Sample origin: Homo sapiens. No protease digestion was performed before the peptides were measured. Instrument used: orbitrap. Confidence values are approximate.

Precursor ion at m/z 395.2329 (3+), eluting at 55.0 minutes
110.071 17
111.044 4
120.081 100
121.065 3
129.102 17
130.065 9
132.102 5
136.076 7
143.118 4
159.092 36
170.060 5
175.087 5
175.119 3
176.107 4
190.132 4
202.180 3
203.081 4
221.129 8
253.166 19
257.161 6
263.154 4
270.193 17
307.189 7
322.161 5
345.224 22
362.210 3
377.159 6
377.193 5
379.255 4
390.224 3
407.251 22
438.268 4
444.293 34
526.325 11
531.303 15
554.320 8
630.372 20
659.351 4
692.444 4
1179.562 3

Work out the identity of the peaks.
110.071,H immonium
120.081,F immonium
159.092,W immonium
253.166,b2-NH3
257.161,y2-NH3
270.193,b2
379.255,a3
390.224,b3-NH3
407.251,b3
444.293,y4
526.325,a4
554.320,b4
630.372,y5

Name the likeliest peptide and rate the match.
LRHFWGLRV (almost certain)